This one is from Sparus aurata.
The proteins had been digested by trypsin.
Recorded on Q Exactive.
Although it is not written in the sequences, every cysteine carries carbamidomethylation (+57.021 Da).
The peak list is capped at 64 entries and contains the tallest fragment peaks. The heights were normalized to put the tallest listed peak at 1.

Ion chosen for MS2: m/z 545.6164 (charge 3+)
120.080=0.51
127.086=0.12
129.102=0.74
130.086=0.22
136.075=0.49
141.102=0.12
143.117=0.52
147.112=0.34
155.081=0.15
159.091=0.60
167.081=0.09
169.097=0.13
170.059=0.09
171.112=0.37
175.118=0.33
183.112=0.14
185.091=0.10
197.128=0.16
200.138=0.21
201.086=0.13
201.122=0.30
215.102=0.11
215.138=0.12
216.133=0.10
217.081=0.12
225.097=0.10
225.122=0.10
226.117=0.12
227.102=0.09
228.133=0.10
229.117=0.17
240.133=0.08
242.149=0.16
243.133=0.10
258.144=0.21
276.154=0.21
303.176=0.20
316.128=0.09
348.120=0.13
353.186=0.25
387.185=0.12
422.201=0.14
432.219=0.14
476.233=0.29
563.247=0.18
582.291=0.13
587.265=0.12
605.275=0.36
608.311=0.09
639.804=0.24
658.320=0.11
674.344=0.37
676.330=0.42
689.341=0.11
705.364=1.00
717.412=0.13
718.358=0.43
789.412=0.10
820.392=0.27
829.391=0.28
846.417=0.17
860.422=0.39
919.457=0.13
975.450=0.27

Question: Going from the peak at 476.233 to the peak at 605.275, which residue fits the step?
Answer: The residue mass of glutamate (E) is 129.043, which matches the gap of 129.042.

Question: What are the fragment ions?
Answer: 129.102 [y1-H2O]; 718.358 [y6]; 676.330 [b6]; 605.275 [y5]; 147.112 [y1]; 476.233 [y4]; 829.391 [y7-NH3]; 130.086 [y1-NH3]; 276.154 [y2]; 258.144 [y2-H2O]; 563.247 [b5]; 846.417 [y7]; 348.120 [int(SEM)]; 587.265 [y5-H2O]; 387.185 [y3-H2O]; 658.320 [b6-H2O]; 789.412 [b7]; 216.133 [b2]

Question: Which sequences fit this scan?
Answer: SKSEMLLQLEAEEK, probability 99%
Probable second peptide in the scan: GLVDPSQFAR (2+), giving 171.112 [b2]; 175.118 [y1]; 608.311 [y5]; 705.364 [y6]; 820.392 [y7]; 919.457 [y8]